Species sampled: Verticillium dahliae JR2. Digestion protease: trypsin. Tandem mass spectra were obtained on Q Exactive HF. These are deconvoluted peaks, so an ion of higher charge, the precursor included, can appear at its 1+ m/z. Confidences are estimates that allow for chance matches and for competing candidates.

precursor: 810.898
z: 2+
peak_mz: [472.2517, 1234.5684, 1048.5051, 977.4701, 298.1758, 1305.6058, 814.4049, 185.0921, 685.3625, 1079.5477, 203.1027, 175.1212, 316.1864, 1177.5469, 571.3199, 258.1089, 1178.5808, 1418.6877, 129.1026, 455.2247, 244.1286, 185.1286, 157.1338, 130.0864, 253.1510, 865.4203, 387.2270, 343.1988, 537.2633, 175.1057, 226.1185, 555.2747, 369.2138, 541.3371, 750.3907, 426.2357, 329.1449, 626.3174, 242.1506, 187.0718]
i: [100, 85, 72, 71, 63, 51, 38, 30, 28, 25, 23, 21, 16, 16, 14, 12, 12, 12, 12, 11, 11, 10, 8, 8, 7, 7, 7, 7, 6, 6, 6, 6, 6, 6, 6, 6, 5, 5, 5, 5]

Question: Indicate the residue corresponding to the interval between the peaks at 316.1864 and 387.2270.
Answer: Gap: 71.0406 | Match: alanine (A) | Residue mass: 71.0371

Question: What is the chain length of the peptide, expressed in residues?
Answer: The peptide has 15 residues.

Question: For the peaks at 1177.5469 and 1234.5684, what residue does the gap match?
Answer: Gap 57.0215: glycine (G), residue mass 57.0215.

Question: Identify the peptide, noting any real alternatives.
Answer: TTLAGEAYENVPAER 99%

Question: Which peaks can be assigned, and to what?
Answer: 157.13 [internal LA-CO], 175.11 [a2], 175.12 [y1], 185.09 [b2-H2O], 185.13 [internal LA], 187.07 [internal GE], 203.10 [b2], 242.15 [internal LAG], 258.11 [internal AGE], 298.18 [b3-H2O], 316.19 [b3], 329.14 [internal AGEA], 343.20 [internal TLAG], 369.21 [b4-H2O], 387.23 [b4], 426.24 [b5-H2O], 455.22 [y4-NH3], 472.25 [y4], 555.27 [b6-H2O], 571.32 [y5], 626.32 [b7-H2O], 685.36 [y6], 814.40 [y7], 977.47 [y8], 1048.51 [y9], 1177.55 [y10], 1234.57 [y11], 1305.61 [y12], 1418.69 [y13]

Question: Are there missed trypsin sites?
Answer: No site was missed.

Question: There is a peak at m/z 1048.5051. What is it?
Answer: For m/z 1048.5051, the assignment is y9: the last 9 residues (AYENVPAER), charge 1+.